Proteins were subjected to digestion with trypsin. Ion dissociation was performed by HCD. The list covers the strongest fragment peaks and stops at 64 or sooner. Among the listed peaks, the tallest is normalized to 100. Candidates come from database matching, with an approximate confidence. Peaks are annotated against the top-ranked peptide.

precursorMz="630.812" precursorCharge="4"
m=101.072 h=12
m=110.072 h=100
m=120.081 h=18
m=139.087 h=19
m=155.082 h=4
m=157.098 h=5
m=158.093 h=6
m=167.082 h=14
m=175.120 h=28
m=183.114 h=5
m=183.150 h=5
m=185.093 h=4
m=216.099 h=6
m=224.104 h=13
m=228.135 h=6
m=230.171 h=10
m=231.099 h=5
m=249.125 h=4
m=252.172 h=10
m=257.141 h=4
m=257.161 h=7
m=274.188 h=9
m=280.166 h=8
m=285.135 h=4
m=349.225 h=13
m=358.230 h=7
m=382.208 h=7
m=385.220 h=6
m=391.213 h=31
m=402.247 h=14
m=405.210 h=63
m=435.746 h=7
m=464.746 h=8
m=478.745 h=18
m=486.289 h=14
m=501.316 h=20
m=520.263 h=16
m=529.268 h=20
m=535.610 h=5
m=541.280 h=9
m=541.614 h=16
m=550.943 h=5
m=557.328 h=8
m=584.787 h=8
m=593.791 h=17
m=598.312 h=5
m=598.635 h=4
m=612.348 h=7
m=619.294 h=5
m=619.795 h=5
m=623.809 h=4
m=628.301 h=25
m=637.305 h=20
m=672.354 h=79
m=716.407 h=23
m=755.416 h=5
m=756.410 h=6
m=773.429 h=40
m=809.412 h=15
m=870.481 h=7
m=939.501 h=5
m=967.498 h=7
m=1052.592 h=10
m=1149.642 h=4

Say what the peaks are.
y1 = 175.12; y2 = 274.19; y3 = 402.25; y4 = 501.32; y6 = 716.41; y7 = 773.43; y8 = 870.48; y8^2+ = 435.75; b2 = 358.23; b3 = 486.29; b4 = 557.33; b5 = 672.35; b6 = 809.41; b6^2+ = 405.21; b7^2+ = 478.75; b8^2+ = 529.27; b9^2+ = 593.79; b10^2+ = 637.31; y1-NH3 = 158.09; y2-NH3 = 257.16; y3-NH3 = 385.22; y5-NH3 = 612.35; y7-H2O = 755.42; y9-H3PO4 = 939.50; y10-H3PO4 = 1052.59; y11-H3PO4 = 1149.64; b8-H2O^2+ = 520.26; b9-H2O^2+ = 584.79; b10-H2O^2+ = 628.30; int PG = 155.08; int SP-CO = 157.10; int SP-H2O = 167.08; int SP = 185.09; int SQ = 216.10; int QV = 228.14; int TE = 231.10; int FT = 249.13; int HF-CO = 257.14; int HF = 285.14; Q immonium = 101.07; H immonium = 110.07; F immonium = 120.08; tag ion = 230.17

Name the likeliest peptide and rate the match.
(tmt)-GAQADHFTESPLS(ph)PGSQVQVR (confidence 95%)

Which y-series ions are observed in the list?
y1, y2, y3, y4, y6, y7 and y8.

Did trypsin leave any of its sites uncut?
The peptide contains none.

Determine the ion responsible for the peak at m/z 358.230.
m/z 358.230 is assigned as b2, that is, the first 2 residues (GA), charge 1+.

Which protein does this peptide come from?
Alanyl-tRNA editing protein Aarsd1 (Aarsd1, Q3THG9), residues 76 to 96; it is shared, with other genes numbering 1.